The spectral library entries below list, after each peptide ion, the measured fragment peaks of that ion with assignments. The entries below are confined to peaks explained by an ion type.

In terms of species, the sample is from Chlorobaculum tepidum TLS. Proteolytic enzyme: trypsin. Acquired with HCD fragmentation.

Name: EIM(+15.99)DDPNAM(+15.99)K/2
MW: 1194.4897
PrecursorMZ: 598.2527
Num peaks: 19
215.139 61 a2
243.133 6 b2
263.069 19 M(+15.99)D internal
294.148 19 y2
301.189 6 y3-64
365.186 12 y3
372.159 46 b3-18
378.097 15 M(+15.99)DD internal
430.173 9 PNAM(+15.99) internal
445.189 20 y8-64^2
477.192 10 y8^2
512.283 45 y5-64
576.281 100 y5
691.304 19 y6
742.336 23 y7-64
788.328 7 y7-18
806.334 23 y7
889.371 20 y8-64
953.368 12 y8
Estimated probability: 0.99

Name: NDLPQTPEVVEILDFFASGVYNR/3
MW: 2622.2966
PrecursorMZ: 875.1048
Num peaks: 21
201.123 16 DL-28 internal
226.118 35 PQ internal
227.103 17 PE internal
229.118 23 DL internal
230.077 59 b2
289.162 18 y2
326.171 22 DLP internal
327.167 43 PQT internal
343.161 44 b3
425.239 19 PEVV internal
452.227 17 y3
554.282 25 PEVVE internal
608.316 48 y5
652.332 17 PQTPEV internal
667.364 17 PEVVEI internal
695.346 100 y6
913.449 84 y8
1060.520 72 y9
1175.542 75 y10
1288.634 26 y11
1289.628 30 y11 isotope
Estimated probability: 0.99